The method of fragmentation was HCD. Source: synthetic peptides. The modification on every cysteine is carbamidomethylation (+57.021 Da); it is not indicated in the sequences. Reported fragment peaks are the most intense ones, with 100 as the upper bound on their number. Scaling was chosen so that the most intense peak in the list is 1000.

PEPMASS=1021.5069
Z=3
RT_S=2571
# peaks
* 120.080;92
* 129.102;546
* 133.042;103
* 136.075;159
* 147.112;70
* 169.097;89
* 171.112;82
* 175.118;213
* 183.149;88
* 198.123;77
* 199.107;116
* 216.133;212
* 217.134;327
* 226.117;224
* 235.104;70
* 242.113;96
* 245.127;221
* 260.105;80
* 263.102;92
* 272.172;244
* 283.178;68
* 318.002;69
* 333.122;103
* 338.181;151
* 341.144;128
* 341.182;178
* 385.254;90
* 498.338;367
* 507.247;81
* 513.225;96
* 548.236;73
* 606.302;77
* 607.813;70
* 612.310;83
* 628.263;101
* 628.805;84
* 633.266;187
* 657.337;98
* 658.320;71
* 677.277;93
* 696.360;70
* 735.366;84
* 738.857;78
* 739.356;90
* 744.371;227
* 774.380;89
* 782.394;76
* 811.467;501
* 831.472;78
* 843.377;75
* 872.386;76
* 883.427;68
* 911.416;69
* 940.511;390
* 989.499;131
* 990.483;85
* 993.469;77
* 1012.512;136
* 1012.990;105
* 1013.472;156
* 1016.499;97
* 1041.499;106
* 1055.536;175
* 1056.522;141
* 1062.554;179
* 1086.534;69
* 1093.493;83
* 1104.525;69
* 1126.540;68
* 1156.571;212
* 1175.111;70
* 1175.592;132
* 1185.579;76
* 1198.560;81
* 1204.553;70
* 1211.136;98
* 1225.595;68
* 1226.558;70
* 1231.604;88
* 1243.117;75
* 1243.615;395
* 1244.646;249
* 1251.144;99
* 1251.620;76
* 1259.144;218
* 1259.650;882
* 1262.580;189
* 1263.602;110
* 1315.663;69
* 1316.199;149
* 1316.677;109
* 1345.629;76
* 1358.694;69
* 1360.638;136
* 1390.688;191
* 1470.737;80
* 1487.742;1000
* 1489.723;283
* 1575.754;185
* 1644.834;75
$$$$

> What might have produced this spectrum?
- SKPQDTADKDAVYGVPFSTDEPTDIIPR [0.98]

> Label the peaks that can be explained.
  175.12 y(1)
  272.17 y(2)
  385.25 y(3)
  498.34 y(4)
  811.47 y(7)
  940.51 y(8)
  1055.54 y(9)
  1156.57 y(10)
  1243.62 y(11)
  1390.69 y(12)
  1487.74 y(13)
  744.37 y(13)++
  216.13 b(2)
  843.38 b(8)
  628.81 b(12)++
  738.86 b(14)++
  1575.75 b(15)
  1126.54 b(21)++
  1225.60 b(23)++
  1470.74 y(13)-NH3
  735.37 y(13)-H2O++
  198.12 b(2)-H2O
  199.11 b(2)-NH3
  341.14 int PQD
  548.24 int PFSTD
  677.28 int PFSTDE
  120.08 imm(F)
  136.08 imm(Y)
  739.36 b(14)++ iso1

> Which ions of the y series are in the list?
y1, y2, y3, y4, y7, y8, y9, y10, y11, y12 and y13.